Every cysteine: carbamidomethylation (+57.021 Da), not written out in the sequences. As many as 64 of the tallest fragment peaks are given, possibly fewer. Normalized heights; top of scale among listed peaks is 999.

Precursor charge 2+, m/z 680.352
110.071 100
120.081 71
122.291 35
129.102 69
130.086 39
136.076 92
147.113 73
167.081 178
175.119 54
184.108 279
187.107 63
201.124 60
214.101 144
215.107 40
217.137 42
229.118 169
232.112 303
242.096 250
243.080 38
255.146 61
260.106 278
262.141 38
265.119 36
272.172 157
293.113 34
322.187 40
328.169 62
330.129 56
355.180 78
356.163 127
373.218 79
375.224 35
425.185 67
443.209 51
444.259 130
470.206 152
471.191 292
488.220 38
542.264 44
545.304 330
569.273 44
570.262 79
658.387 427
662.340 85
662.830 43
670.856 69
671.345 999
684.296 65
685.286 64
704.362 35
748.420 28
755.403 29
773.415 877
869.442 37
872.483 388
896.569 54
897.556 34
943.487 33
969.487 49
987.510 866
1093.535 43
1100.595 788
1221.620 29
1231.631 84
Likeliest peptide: QMIDVDLTATPR, near certain, 99%
Modified residues: none
Elemental formula: C57H98N16O20S
Monoisotopic mass: 1358.6864 Da
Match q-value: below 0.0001
Residues the ladder does not order: none
Ion assignments:
  175.119 y1
  201.124 internal ID-CO
  229.118 internal ID
  232.112 a2
  242.096 b2-H2O
  243.080 b2-NH3
  255.146 y2-NH3
  260.106 b2
  272.172 y2
  330.129 internal DVD
  355.180 b3-H2O
  356.163 b3-NH3
  373.218 y3
  444.259 y4
  470.206 b4-H2O
  471.191 b4-NH3
  488.220 b4
  545.304 y5
  569.273 b5-H2O
  570.262 b5-NH3
  658.387 y6
  671.345 parent-H2O 2+
  684.296 b6-H2O
  685.286 b6-NH3
  755.403 y7-H2O
  773.415 y7
  872.483 y8
  987.510 y9
  1100.595 y10
  1231.631 y11

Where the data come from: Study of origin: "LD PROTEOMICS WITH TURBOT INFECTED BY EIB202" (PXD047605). Origin (species): Scophthalmus maximus. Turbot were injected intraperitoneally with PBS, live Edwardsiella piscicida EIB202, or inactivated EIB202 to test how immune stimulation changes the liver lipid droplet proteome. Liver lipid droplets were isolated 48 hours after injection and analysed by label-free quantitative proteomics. Conditions of this sample: material: liver lipid droplets; time: 48 hours post-injection; treatment: PBS injection (control). The digesting enzyme was trypsin. Acquisition: HCD on Q Exactive HF.